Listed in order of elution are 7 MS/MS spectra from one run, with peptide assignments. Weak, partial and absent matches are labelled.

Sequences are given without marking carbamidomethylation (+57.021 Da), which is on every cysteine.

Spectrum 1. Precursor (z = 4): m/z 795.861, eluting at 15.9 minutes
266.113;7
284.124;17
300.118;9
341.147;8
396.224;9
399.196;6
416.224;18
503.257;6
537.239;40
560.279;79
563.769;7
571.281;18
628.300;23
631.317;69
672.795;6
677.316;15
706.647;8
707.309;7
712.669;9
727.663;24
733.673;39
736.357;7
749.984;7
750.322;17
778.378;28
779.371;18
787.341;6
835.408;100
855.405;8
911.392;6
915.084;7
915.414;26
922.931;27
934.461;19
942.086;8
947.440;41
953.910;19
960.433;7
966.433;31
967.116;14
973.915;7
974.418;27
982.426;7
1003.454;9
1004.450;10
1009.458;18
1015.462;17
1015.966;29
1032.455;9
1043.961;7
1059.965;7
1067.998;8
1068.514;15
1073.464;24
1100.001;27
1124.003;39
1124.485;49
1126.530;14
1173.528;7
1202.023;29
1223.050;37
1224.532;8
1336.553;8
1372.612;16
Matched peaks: 416.224 = y4 | 503.257 = y5 +S | 560.279 = y6 +G | 631.317 = y7 +A | 778.378 = y8 +F | 835.408 = y9 +G | 934.461 = y10 +V | 922.931 = y19^2 | 1015.966 = y21^2 +GE | 1073.464 = y22^2 +D | 1223.050 = y25^2 +P[+15.9949]GE | 915.084 = y28^3 +P[+15.9949]GK | 947.440 = y29^3 +P | 966.433 = y30^3 +G | 1009.458 = y31^3 +E | 284.124 = b3 +GPE | 341.147 = b4 +G | 736.357 = b8 | 1336.553 = b14 | 974.418 = b20^2 | 706.647 = b22^3 +P[+15.9949]G | 1124.003 = b23^2 +E | 1173.528 = b24^2 +V | 1202.023 = b25^2 +G | 399.196 = y4-NH3 | 266.113 = b3-H2O | 300.118 = int P[+15.9949]GE | 396.224 = int PP[+15.9949]GK
Peptide matches:
#1 GPEGPP[+15.9949]GKP[+15.9949]GEDGEP[+15.9949]GRNGNP[+15.9949]GEVGFAGSP[+15.9949]GAR (moderate)
Precursor neutral mass: 3179.415 Da

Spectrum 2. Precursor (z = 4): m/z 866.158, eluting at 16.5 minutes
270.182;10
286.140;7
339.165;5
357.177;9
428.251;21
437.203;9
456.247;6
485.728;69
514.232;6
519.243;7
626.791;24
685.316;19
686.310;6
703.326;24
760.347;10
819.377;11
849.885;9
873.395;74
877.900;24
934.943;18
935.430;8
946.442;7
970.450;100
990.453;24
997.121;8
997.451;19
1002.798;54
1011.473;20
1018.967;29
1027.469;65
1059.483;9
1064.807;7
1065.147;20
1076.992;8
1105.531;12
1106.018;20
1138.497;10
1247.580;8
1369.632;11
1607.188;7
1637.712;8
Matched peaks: 519.243 = y5 | 703.326 = y7 +PS | 760.347 = y8 +G | 873.395 = y9 +P[+15.9949] | 437.203 = y9^2 | 970.450 = y10 +P | 485.728 = y10^2 | 1027.469 = y11 +G | 514.232 = y11^2 | 626.791 = y13^2 +PQ | 1637.712 = y18 | 819.377 = y18^2 | 1002.798 = y33^3 | 1064.807 = y35^3 +GE | 270.182 = b3 +GLV | 456.247 = b5 +GE | 1076.992 = b24^2 | 1105.531 = b25^2 +G | 685.316 = y7-H2O | 686.310 = y7-NH3 | 1138.497 = y12-NH3 | 428.251 = a5 | 286.140 = int VGE | 339.165 = int P[+15.9949]GPA | 1065.147 = y35^3 iso1
Peptide matches:
#1 GLVGEP[+15.9949]GPAGSKGESGNKGEP[+15.9949]GSAGPQGPP[+15.9949]GPSGEEGK (very low)
Precursor neutral mass: 3460.603 Da

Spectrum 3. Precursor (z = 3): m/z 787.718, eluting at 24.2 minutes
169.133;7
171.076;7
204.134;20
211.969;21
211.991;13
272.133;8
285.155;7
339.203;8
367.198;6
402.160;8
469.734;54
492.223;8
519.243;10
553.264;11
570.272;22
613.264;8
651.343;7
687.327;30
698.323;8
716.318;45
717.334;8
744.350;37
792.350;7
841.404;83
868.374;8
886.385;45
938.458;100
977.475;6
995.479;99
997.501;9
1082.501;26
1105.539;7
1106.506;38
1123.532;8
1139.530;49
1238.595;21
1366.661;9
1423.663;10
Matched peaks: 204.134 = y2 +GK | 519.243 = y5 +GEE | 687.327 = y7 +PA | 744.350 = y8 +G | 841.404 = y9 +P | 938.458 = y10 +P | 469.734 = y10^2 | 995.479 = y11 +G | 1123.532 = y12 +Q | 402.160 = b5 | 716.318 = b8 +KGE | 886.385 = b10 +P[+15.9949]G | 492.223 = b11^2 +P | 1082.501 = b12 +V | 1139.530 = b13 +G | 570.272 = b13^2 | 1238.595 = b14 +V | 1366.661 = b15 +Q | 1423.663 = b16 +G | 977.475 = y11-H2O | 1105.539 = y12-H2O | 1106.506 = y12-NH3 | 553.264 = y12-H2O^2 | 868.374 = b10-H2O | 171.076 = int P[+15.9949]G | 285.155 = int GVQ | 367.198 = int P[+15.9949]GPV
Peptide matches:
#1 GDTGAKGEP[+15.9949]GPVGVQGPPGPAGEEGK (moderate)
Precursor neutral mass: 2360.132 Da

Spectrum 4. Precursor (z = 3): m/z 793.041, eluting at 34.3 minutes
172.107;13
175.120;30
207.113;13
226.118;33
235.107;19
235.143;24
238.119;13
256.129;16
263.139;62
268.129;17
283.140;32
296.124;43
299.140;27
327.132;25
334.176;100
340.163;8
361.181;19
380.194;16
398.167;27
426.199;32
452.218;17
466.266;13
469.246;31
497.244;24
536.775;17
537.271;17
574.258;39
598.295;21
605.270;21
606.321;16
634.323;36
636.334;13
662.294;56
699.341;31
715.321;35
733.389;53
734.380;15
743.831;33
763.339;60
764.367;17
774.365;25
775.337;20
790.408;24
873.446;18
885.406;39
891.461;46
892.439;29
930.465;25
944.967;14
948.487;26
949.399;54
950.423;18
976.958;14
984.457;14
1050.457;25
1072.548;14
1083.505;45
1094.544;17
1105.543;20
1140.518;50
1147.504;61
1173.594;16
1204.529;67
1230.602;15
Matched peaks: 175.120 = y1 +R | 361.181 = y3 +GE | 605.270 = y5 +PM[+15.9949] | 662.294 = y6 +G | 763.339 = y7 +T | 949.399 = y9 +GE | 1050.457 = y10 +T | 1147.504 = y11 +P | 574.258 = y11^2 | 1204.529 = y12 +G | 715.321 = y14^2 +PQ | 743.831 = y15^2 +G | 256.129 = b3 +TGP | 426.199 = b5 +P[+15.9949]G | 891.461 = b10 | 948.487 = b11 +G | 1173.594 = b13 +PQ | 1230.602 = b14 +G | 598.295 = y6-CH4SO | 699.341 = y7-CH4SO | 885.406 = y9-CH4SO | 1083.505 = y11-CH4SO | 238.119 = b3-H2O | 774.365 = b9-H2O | 873.446 = b10-H2O | 930.465 = b11-H2O | 268.129 = int GPP[+15.9949] | 283.140 = int GPQ | 340.163 = int GPQG | 380.194 = int PQGP | 466.266 = int PP[+15.9949]GVV | 537.271 = int P[+15.9949]GPP[+15.9949]GV
Peptide matches:
#1 TGPP[+15.9949]GPP[+15.9949]GVVGPQGPTGETGPM[+15.9949]GER (low)
#2 TGPP[+15.9949]GPP[+15.9949]GVVGPQGPTGETGP[+15.9949]MGER (very low)
Precursor neutral mass: 2376.101 Da

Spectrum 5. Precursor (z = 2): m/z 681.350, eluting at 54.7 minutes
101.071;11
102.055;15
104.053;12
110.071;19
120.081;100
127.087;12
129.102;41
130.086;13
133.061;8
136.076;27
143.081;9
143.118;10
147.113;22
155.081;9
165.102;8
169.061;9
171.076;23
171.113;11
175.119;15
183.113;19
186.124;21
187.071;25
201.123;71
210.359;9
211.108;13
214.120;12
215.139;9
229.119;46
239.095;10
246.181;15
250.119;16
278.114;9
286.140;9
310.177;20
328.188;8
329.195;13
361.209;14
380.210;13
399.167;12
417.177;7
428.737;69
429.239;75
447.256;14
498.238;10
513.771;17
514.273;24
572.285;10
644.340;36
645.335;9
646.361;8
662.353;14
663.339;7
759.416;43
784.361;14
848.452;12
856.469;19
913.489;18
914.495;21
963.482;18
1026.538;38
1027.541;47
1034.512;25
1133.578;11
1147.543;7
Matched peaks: 147.113 = y1 +K | 246.181 = y2 +V | 361.209 = y3 +D | 662.353 = y5 +W[+15.9949]V | 848.452 = y7 +SV | 963.482 = y8 +D | 1034.512 = y9 +A | 1133.578 = y10 +V | 229.119 = b2 +EV | 328.188 = b3 +V | 129.102 = y1-H2O | 130.086 = y1-NH3 | 644.340 = y5-H2O | 211.108 = b2-H2O | 310.177 = b3-H2O | 102.055 = a1 | 201.123 = a2 | 286.140 = int VAD | 417.177 = int W[+15.9949]VD
Peptide matches:
#1 EVVADSVW[+15.9949]VDVK (moderate)
Precursor neutral mass: 1360.685 Da

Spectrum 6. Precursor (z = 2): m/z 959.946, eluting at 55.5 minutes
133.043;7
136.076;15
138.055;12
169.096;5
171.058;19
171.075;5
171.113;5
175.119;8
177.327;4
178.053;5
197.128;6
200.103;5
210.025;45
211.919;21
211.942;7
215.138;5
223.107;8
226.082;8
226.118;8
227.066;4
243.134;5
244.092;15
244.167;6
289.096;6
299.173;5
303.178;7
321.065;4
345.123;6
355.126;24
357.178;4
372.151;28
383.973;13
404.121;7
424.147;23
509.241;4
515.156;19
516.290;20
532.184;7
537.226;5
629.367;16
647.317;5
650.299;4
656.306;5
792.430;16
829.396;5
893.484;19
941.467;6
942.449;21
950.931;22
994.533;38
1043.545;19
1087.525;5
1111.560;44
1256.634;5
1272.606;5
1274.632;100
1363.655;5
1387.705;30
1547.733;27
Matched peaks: 175.119 = y1 +R | 303.178 = y2 +Q | 516.290 = y4 +NV | 629.367 = y5 +L | 792.430 = y6 +Y | 893.484 = y7 +T | 994.533 = y8 +T | 1272.606 = y10 +YN[+0.9840] | 244.092 = b2 +QD | 372.151 = b3 +Q | 532.184 = b4 +C | 226.082 = b2-H2O | 227.066 = b2-NH3 | 355.126 = b3-NH3 | 515.156 = b4-NH3 | 404.121 = int DQC | 133.043 = imm(C(cam)) | 136.076 = imm(Y)
Peptide matches:
#1 QDQCIYN[+0.9840]TTYLNVQR with an M+2 precursor (high)
Modifications: deamidation on N7
Explained intensity: 33%
Cleavages seen: 11 of 14
Source protein: Alpha-1-acid glycoprotein 1 (ORM1, P02763)
Precursor neutral mass: 1917.877 Da (M+2 peak)

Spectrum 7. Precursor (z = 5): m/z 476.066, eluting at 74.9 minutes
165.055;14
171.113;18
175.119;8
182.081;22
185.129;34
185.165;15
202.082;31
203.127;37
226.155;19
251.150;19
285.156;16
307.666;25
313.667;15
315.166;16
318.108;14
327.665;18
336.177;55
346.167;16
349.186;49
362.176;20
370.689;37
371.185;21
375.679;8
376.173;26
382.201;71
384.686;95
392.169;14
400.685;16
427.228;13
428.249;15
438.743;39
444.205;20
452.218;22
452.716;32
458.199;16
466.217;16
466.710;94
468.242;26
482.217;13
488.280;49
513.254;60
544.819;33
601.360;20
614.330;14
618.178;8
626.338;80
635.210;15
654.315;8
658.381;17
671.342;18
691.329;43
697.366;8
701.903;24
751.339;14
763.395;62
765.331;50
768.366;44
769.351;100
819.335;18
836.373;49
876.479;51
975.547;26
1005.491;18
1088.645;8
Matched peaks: 175.119 = y1 +R | 513.254 = y4 +SHN | 626.338 = y5 +L | 763.395 = y6 +H | 382.201 = y6^2 | 876.479 = y7 +L | 438.743 = y7^2 | 975.547 = y8 +V | 488.280 = y8^2 | 544.819 = y9^2 +L | 601.360 = y10^2 +L | 658.381 = y11^2 +N | 701.903 = y12^2 +S | 171.113 = b2 +GL | 315.166 = int NIS | 428.249 = int ISNL
Peptide matches:
#1 GLPKN[+0.9840]SFNISNLLVLHLSHNR with an M+2 precursor (low)
#2 GLPKNSFN[+0.9840]ISNLLVLHLSHNR with an M+2 precursor (low)
Source protein: Prolargin (PRELP, P51888)
Precursor neutral mass: 2375.294 Da (M+2 peak)

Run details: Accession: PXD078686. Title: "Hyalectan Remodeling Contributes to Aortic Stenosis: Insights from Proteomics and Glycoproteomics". The material is from Homo sapiens. Human aortic valve leaflets from heart transplant donors (controls) and from patients with calcific aortic valve disease, the latter split into noncalcified and calcified regions, were profiled by extracellular matrix proteomics to study hyalectan remodelling. This dataset holds the guanidine hydrochloride (core matrisome) extracts. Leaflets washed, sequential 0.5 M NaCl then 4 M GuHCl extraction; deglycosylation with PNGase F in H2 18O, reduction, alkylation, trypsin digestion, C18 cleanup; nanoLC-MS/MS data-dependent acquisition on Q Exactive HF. Conditions of this sample: material: aortic valve leaflet; extract: 4 M guanidine hydrochloride extract (core matrisome), deglycosylated. The peptides come from proteins digested with trypsin. Peptides were fragmented with HCD and the spectra were recorded on Q Exactive HF.